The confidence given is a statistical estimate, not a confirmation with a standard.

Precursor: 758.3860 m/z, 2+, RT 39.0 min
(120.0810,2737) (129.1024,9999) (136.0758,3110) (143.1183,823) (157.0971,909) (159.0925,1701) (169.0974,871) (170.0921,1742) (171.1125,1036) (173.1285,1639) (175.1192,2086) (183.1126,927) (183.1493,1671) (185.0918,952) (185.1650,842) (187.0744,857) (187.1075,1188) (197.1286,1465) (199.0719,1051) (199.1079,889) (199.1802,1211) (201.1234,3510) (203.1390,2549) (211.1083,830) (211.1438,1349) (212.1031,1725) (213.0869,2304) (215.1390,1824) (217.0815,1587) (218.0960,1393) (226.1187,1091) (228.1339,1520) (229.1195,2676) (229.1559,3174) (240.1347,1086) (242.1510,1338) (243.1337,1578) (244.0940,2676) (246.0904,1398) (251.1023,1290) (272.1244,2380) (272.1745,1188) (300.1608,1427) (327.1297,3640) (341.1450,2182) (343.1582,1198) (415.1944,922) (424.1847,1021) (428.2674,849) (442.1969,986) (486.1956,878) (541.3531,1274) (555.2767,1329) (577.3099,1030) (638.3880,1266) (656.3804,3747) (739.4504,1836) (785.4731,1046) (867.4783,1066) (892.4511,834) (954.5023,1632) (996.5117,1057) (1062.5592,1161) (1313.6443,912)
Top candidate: KIWLDPNETSEIA
Match confidence: 85%
Alternative assignments: none of these - 15%
PTMs: none
Theoretical neutral mass: 1514.7617 Da
Error: -2.8 ppm
Bonds covered: 6 of 12
Measured neutral mass: 1514.757 Da
Order not shown by the fragments: K1-W3, P6-N7, T9-E11, I12-A13
Fragment assignments: {"159.0925": "Imm-W", "203.1390": "y_2", "428.2674": "b_3", "541.3531": "b_4", "656.3804": "b_5", "867.4783": "b_7", "996.5117": "b_8", "1313.6443": "b_11"}

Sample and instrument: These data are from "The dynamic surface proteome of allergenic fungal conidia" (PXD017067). Live conidia washed in ammonium bicarbonate, shaved with trypsin for 5 min, filtered and dried; secreted proteins purified by C4 SPE and digested. Nano-RSLC C18 reversed-phase, Q Exactive Plus/HF, positive mode, Top10 DDA with HCD. The sample: organism: Alternaria alternata; material: resting conidia. Enzyme used for proteolysis: trypsin.